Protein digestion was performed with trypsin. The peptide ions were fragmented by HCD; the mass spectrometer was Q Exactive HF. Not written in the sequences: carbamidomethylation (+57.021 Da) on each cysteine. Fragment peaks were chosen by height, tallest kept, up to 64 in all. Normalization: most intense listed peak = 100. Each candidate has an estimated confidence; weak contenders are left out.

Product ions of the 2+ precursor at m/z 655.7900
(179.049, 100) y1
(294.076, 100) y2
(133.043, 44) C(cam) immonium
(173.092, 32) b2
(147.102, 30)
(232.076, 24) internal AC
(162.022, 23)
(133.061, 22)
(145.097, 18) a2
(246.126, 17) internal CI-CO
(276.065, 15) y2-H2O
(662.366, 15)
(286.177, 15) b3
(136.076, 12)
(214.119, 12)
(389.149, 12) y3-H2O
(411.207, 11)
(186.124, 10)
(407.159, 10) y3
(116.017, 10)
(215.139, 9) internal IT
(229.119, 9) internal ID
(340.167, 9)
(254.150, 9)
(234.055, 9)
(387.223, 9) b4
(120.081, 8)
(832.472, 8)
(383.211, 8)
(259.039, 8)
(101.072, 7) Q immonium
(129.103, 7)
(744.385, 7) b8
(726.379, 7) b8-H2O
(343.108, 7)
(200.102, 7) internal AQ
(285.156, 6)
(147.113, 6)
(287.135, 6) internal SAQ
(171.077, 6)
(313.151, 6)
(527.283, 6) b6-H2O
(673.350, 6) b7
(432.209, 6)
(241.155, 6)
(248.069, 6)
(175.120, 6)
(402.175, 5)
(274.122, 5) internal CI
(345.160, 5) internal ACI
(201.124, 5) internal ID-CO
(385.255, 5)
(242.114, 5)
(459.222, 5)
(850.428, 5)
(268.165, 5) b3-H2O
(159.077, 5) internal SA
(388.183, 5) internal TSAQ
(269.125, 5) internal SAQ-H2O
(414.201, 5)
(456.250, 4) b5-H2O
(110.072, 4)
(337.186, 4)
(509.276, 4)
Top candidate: TAITSAQACIDC
Certainty: secure, 99%
Also possible: none
Mods: only the fixed ones
Elemental formula: C51H87N15O21S2
Calculated mass: 1309.5642 Da
Mass error: +0.9 ppm
Intensity explained: 62%
Cleavages seen: 8 of 11
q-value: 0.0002
Termini: one end was not made by the enzyme
Order not shown by the fragments: T1-A2, S5-Q7